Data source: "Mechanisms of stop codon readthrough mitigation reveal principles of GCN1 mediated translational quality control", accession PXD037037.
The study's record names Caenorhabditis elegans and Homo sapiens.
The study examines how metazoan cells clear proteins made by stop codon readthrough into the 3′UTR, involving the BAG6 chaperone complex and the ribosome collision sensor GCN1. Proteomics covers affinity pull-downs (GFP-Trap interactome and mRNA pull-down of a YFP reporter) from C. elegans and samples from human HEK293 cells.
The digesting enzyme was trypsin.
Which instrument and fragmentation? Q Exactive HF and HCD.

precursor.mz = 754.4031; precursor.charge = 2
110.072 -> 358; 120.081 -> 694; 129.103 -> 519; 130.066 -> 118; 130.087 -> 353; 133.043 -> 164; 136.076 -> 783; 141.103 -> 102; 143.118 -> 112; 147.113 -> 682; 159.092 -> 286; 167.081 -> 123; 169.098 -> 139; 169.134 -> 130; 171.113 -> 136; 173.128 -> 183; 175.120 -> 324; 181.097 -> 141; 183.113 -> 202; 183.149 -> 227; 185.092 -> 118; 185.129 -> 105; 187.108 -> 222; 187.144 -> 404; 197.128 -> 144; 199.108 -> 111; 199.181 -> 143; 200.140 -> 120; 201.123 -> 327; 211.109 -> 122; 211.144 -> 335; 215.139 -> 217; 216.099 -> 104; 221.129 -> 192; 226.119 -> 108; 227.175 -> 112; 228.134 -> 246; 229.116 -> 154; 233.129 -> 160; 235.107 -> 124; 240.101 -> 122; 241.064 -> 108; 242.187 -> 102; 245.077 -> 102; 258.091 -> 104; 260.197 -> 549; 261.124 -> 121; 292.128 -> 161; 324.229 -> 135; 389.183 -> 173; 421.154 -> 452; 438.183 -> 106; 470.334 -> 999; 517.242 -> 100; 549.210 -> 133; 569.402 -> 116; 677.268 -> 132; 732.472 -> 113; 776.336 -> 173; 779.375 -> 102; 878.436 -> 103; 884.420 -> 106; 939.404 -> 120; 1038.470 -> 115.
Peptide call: C[+57.0215]PYQQVYVPILK - 99%
Modified residues: carbamidomethylation on C1
Molecular formula: C71H110N16O18S
Calculated monoisotopic mass: 1506.7905 Da
Taxon: Caenorhabditis elegans
Order taken from the database: C1-P2, P9-I10
Annotation: y(1)-H2O = 129.103, y(1)-NH3 = 130.087, a(1) = 133.043, immonium Y = 136.076, y(1) = 147.113, y(2)-H2O = 242.187, b(2) = 258.091, y(2) = 260.197, internal PIL = 324.229, internal PYQ = 389.183, b(3) = 421.154, y(4) = 470.334, internal PYQQ = 517.242, b(4) = 549.210, y(5) = 569.402, b(5) = 677.268, y(6) = 732.472, b(6) = 776.336, internal PYQQVY = 779.375, b(7) = 939.404, b(8) = 1038.470